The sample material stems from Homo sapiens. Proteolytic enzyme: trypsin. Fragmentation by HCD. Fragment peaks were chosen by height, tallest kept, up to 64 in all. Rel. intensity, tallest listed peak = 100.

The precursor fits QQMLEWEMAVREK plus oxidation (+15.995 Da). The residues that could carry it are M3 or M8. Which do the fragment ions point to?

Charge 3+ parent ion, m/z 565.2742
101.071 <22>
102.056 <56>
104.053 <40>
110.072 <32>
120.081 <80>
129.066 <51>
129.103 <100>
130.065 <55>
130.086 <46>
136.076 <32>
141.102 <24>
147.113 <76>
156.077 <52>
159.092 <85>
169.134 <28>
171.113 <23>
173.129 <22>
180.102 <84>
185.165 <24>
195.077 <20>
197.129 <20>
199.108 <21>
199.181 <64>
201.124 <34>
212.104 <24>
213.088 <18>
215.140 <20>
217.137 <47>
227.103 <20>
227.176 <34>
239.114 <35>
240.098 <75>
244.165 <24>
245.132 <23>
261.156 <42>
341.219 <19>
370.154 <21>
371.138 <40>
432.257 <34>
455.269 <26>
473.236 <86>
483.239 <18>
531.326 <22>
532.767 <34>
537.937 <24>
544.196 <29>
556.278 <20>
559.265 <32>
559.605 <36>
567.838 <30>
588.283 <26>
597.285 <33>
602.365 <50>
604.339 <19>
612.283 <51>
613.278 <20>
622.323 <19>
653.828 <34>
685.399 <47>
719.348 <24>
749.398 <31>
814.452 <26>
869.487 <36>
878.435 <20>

M8 fits y8++ at 532.767, y9++ at 597.285 and y10++ at 653.828; the alternative, M3, fails to. Modified at M8: QQMLEWEM(ox)AVREK.

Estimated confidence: 99%
Fragment assignments: 129.103 y1-H2O+ | 159.092 immonium W | 147.113 y1+ | 240.098 b2-NH3+ | 102.056 immonium E | 612.283 b5-H2O+ | 602.365 y5+ | 685.399 y6-CH4SO+ | 130.086 y1-NH3+ | 371.138 b3-NH3+ | 104.053 immonium M | 239.114 b2-H2O+ | 532.767 y8++ | 653.828 y10++ | 432.257 y3+ | 597.285 y9++ | 559.265 precursor-H2O+++ | 749.398 y6+ | 588.283 y9-H2O++ | 719.348 y11++ | 101.071 a1+ | 531.326 y4+ | 370.154 b3-H2O+ | 878.435 y7+ | 483.239 b4-H2O+